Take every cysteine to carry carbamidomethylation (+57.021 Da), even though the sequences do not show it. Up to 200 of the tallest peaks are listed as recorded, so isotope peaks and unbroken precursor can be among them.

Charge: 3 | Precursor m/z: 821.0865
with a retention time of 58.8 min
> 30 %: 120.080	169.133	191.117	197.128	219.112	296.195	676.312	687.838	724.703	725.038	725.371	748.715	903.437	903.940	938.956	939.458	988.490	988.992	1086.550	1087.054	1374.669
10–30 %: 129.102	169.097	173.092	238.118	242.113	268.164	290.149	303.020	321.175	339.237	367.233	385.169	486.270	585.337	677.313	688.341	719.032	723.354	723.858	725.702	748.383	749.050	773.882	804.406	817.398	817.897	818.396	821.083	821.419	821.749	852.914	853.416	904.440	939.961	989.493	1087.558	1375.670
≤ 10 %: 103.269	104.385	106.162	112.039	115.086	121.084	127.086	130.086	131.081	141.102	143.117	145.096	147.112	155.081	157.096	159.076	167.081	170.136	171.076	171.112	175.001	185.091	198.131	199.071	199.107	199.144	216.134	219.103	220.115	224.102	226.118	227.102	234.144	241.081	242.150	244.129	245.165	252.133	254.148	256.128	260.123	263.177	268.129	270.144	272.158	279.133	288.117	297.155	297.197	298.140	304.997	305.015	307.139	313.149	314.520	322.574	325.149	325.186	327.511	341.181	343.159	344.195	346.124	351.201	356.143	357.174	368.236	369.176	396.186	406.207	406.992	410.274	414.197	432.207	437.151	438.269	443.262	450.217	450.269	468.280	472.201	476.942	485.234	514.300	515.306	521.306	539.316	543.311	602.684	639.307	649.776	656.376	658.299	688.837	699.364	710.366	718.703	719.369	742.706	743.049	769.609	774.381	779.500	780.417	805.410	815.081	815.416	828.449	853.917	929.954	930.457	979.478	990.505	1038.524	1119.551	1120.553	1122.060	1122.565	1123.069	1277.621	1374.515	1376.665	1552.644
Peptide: FAAPVVATASTAPSAESVKPEESSK [99%]
Mods: none
Chemical formula: C107H173N27O39
Theoretical neutral mass: 2460.2384 Da
Precursor error: -0.3 ppm
Bonds covered: 18 of 24
Order taken from the database: F1-A2, P4-V5, S14-A15, E16-V18, P20-E21
Peak assignments:
147.112: y1
234.144: y2
321.175: y3
450.217: y4
676.312: y6
804.406: y7
1119.551: y10
1277.621: y12
639.307: y12 2+
1374.669: y13
687.838: y13 2+
723.354: y14 2+
773.882: y15 2+
817.398: y16 2+
852.914: y17 2+
903.437: y18 2+
938.956: y19 2+
988.490: y20 2+
1086.550: y22 2+
724.703: y22 3+
1122.060: y23 2+
748.383: y23 3+
219.112: b2
290.149: b3
486.270: b5
585.337: b6
656.376: b7
129.102: y1-H2O
130.086: y1-NH3
216.134: y2-H2O
432.207: y4-H2O
658.299: y6-H2O
929.954: y19-H2O 2+
979.478: y20-H2O 2+
191.117: a2
815.081: parent-H2O 3+
821.083: parent 3+
131.081: int AS-CO
141.102: int AP-CO
143.117: int VA-CO
145.096: int AT-CO
155.081: int AT-H2O
157.096: int PS-CO
159.076: int AS
167.081: int PS-H2O
169.097: int AP
169.133: int PV-CO
171.112: int VA
173.092: int AT
185.091: int PS
197.128: int PV
199.107: int PE-CO
199.144: int VV
226.118: int ATA-H2O
227.102: int PE
238.118: int APS-H2O
242.113: int TAS-H2O
244.129: int ATA
252.133: int TAP-H2O
254.148: int VAT-H2O
256.128: int APS
260.123: int TAS
268.164: int APV
270.144: int TAP
272.158: int VAT
288.117: int SAE
296.195: int PVV
346.124: int EES
356.143: int PEE
357.174: int STAP
367.233: int APVV
385.169: int PSAE
468.280: int PVVAT
472.201: int PSAES
539.316: int PVVATA
120.080: imm. F
121.084: imm. F M+1
170.136: int PV-CO M+1
198.131: int PV M+1
220.115: b2 M+1
297.197: int PVV M+1
368.236: int APVV M+1
677.313: y6 M+1
688.341: y13 2+ M+1
688.837: y13 2+ M+2
723.858: y14 2+ M+1
725.038: y22 3+ M+1
725.371: y22 3+ M+2
725.702: y22 3+ M+3
748.715: y23 3+ M+1
749.050: y23 3+ M+2
774.381: y15 2+ M+1
805.410: y7 M+1
815.416: parent-H2O 3+ M+1
817.897: y16 2+ M+1
818.396: y16 2+ M+2
821.419: parent 3+ M+1
821.749: parent 3+ M+2
853.416: y17 2+ M+1
853.917: y17 2+ M+2
903.940: y18 2+ M+1
904.440: y18 2+ M+2
930.457: y19-H2O 2+ M+1
939.458: y19 2+ M+1
939.961: y19 2+ M+2
988.992: y20 2+ M+1
989.493: y20 2+ M+2
1087.054: y22 2+ M+1
1087.558: y22 2+ M+2
1120.553: y10 M+1
1122.565: y23 2+ M+1
1123.069: y23 2+ M+2
1375.670: y13 M+1
1376.665: y13 M+2

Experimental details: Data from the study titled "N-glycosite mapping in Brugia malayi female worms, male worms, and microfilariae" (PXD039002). In terms of species, the sample is from Brugia malayi. Sample details: material: whole worms; time: adult female; treatment: PNGase F deglycosylation in 18O water; extract: total tryptic peptides (no enrichment). Proteolytic enzyme: trypsin. Acquisition details: instrument Q Exactive, fragmentation HCD.